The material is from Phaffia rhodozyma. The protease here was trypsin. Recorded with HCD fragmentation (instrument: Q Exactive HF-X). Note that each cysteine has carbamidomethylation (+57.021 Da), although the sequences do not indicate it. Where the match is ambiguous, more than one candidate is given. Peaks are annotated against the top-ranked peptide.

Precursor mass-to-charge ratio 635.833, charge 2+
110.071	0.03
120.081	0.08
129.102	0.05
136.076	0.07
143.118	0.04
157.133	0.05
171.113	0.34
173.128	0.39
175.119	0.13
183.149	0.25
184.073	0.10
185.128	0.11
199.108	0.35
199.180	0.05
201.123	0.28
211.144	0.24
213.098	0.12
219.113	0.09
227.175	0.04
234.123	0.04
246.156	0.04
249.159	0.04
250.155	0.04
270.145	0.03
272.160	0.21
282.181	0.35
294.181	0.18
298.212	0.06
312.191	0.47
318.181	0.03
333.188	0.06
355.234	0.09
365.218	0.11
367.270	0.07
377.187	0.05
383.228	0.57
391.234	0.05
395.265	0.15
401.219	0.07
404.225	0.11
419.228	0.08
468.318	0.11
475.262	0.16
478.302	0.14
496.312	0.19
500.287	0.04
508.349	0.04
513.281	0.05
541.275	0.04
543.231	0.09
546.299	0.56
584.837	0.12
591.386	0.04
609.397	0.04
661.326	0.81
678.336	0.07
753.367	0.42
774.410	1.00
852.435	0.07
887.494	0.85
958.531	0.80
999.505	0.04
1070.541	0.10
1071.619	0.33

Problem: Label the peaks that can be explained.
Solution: 213.098 [y2] | 543.231 [y5] | 753.367 [y7] | 377.187 [y7(2+)] | 852.435 [y8] | 999.505 [y9] | 1070.541 [y10] | 201.123 [b2] | 272.160 [b3] | 419.228 [b4] | 401.219 [b4-H2O] | 500.287 [b5-H2O] | 173.128 [a2] | 391.234 [a4] | 110.071 [imm. H] | 120.081 [imm. F]

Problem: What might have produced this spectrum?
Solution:
1) TVAFVPISGWHG, probability 0.99

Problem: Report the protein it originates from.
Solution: Translation elongation factor 1a (A0A0F7SHI4), residues 242 to 253 (other genes whose proteins hold it: 2).

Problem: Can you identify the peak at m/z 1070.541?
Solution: It is y10 at m/z 1070.541: the last 10 residues (AFVPISGWHG), charge 1+.

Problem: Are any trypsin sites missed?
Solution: None.